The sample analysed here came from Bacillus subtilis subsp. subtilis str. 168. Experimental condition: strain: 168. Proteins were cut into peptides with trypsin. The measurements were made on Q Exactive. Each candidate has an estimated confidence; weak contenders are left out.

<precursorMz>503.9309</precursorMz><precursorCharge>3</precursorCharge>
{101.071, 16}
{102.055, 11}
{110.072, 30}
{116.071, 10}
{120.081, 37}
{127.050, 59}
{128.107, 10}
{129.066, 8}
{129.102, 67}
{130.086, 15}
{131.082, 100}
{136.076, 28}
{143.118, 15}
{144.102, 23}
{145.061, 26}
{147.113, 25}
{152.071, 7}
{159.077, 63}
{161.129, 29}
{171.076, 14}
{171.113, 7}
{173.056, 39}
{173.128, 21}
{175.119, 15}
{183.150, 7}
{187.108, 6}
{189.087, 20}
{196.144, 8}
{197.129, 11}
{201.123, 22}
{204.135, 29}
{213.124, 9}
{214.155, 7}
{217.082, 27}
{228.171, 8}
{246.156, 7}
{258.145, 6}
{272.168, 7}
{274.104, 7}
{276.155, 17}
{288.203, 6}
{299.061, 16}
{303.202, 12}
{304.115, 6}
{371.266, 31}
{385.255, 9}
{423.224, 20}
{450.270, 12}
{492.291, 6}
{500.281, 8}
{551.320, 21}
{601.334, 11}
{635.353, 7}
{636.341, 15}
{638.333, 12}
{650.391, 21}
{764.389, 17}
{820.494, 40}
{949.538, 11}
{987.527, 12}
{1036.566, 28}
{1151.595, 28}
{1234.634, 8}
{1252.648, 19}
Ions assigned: none made
What it could be: no confident match
Precursor neutral mass: 1508.771 Da